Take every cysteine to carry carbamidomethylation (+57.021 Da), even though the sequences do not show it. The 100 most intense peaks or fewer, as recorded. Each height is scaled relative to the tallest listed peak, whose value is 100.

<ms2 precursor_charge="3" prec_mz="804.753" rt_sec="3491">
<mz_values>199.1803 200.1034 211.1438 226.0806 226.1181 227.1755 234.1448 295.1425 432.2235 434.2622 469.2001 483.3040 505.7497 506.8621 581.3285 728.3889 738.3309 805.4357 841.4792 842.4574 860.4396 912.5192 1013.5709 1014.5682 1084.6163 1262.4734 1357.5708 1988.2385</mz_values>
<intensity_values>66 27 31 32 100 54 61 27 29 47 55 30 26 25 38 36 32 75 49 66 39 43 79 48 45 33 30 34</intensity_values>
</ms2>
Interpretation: LLAQGETFPQNEATALFFSISK (confidence 0.90)
Modified residues: none
Elemental formula: C111H170N26O34
Calculated mass: 2411.2373 Da
Intensity explained: 60%
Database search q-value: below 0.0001
From protein: Coatomer subunit gamma (SEC21, P32074)
Taxon: Saccharomyces cerevisiae
Precursor neutral mass: 2411.237 Da
Order taken from the database: A3-F8, P9-E12, S19-I20, S21-K22
Fragment annotation: a2+ at 199.18; internal AQ at 200.10; internal PQ at 226.12; b2+ at 227.18; y2+ at 234.14; internal FF at 295.14; y4+ at 434.26; y5+ at 581.33; y6+ at 728.39; y7+ at 841.48; b8+ at 860.44; y8+ at 912.52; y9+ at 1013.57; y9+ iso1 at 1014.57; y10+ at 1084.62

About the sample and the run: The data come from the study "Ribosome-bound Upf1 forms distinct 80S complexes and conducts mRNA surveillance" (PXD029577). This sample is of Saccharomyces cerevisiae origin. Experimental condition: method: Orbitrap Fusion Lumos, C-terminal FLAG tag dataset. Peptides were generated by digestion with trypsin.